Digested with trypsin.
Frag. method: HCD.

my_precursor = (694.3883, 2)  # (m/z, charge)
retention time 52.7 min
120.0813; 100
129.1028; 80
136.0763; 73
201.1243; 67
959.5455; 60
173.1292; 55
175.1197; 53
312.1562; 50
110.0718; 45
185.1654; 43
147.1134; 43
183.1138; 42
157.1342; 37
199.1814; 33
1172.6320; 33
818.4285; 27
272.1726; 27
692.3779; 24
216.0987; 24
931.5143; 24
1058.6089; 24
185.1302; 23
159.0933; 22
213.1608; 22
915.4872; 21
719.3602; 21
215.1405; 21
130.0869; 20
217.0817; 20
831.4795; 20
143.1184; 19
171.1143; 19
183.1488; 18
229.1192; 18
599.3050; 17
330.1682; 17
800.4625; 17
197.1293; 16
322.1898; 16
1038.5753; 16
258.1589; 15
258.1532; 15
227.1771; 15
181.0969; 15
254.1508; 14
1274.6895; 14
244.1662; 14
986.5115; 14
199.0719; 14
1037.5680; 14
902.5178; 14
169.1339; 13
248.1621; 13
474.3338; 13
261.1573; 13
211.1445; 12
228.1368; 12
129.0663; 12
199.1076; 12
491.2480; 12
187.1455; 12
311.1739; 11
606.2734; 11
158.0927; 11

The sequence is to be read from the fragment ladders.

Precursor: m/z 694.3883; charge: 2+; neutral mass: 1386.762 Da.

y ladder as read from the C-terminus, with water plus a proton (19.018) as the base:
y1 147.1134: +128.0956 = K
y2 248.1621: +101.0487 = T
y4 474.3338: +226.1717 = maybe L/I + L/I
y 831.4795: +357.1457 = an open gap
y 902.5178: +71.0383 = A
y 959.5455: +57.0277 = G
y 1058.6089: +99.0634 = V
y 1274.6895: +216.0806 = perhaps C + L/I, or D + T, or E + S (order unknown)
The gap from the last y ion to the whole peptide (MH+) is 113.08, which corresponds to L/I

b series (read from the N-terminus; start 1.007, a proton):
b2 201.1243: +200.1170 = perhaps L/I + S, or T + V (order unknown)
b3 330.1682: +129.0439 = E

Across the two ladders, b 201.1243 to the complement of y 1274.6895: 87.04 = S

What the steps support is LSEVGA<gap 357.1457><gap 226.1717>TK; they leave the rest open. I and L are not distinguished.

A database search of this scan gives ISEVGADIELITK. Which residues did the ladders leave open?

357.1457: DIE, 357.154 by calculation
226.1717: LI, 226.168 by calculation
The whole peptide comes to 1386.761 Da, against 1386.762 measured.

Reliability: confident, 99%
Identified fragments:
147.1134	y1+ +K
248.1621	y2+ +T
474.3338	y4+ +LI
831.4795	y7+ +DIE
902.5178	y8+ +A
959.5455	y9+ +G
1058.6089	y10+ +V
1274.6895	y12+ +SE
201.1243	b2+ +IS
330.1682	b3+ +E
129.1028	y1-H2O+
130.0869	y1-NH3+
183.1138	b2-H2O+
312.1562	b3-H2O+
173.1292	a2+
228.1368	internal VGA